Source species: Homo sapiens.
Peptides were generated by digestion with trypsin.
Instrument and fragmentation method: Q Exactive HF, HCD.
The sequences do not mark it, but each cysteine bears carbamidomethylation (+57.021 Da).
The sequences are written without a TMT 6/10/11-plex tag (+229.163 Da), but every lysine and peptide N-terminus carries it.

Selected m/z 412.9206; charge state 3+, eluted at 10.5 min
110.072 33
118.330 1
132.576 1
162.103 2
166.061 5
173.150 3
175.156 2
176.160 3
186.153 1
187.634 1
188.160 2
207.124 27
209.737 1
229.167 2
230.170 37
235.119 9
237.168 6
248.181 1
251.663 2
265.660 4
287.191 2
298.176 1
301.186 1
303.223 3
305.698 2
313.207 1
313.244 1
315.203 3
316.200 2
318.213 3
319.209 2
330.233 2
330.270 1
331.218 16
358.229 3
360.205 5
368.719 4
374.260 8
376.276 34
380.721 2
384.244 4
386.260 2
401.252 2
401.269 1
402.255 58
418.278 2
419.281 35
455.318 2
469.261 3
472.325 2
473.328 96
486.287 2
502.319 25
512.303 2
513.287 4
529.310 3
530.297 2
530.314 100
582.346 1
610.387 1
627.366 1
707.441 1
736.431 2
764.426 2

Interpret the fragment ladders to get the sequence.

The precursor has m/z 412.9206 and charge 3+, which gives a neutral mass of 1235.740 Da.

Beginning at water plus a proton (19.018), read the y ions from the C-terminus:
y1 376.276: +357.258 = K(+229.16)
y2 473.328: +97.052 = P
y3 610.387: +137.059 = H
y4 707.441: +97.054 = P
Between the last y ion and the whole peptide (MH+): 529.31 = a gap of unknown composition

b ions: N-terminus first, starting mass one proton (1.007):
b1 331.218: +330.211 = T with the terminal +229.16
b2 402.255: +71.037 = A
b3 530.314: +128.059 = Q
b4 627.366: +97.052 = P
b5 764.426: +137.060 = H
From the end of the b ladder to the whole peptide (MH+, less water): 454.31 = a gap that may be K(+229.16) + P (this step gives no order)

The peptide assignment is TAQPHPK, for which the calculated mass is 1235.739 Da.

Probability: 0.99
Peak identities:
376.276 → y1+
473.328 → y2+
237.168 → y2++
610.387 → y3+
305.698 → y3++
707.441 → y4+
331.218 → b1+
402.255 → b2+
530.314 → b3+
627.366 → b4+
764.426 → b5+
455.318 → y2-H2O+
384.244 → b2-H2O+
512.303 → b3-H2O+
513.287 → b3-NH3+
303.223 → a1+
374.260 → a2+
502.319 → a3+
736.431 → a5+
207.124 → int PH-CO
235.119 → int PH
110.072 → imm(H)
230.170 → tag ion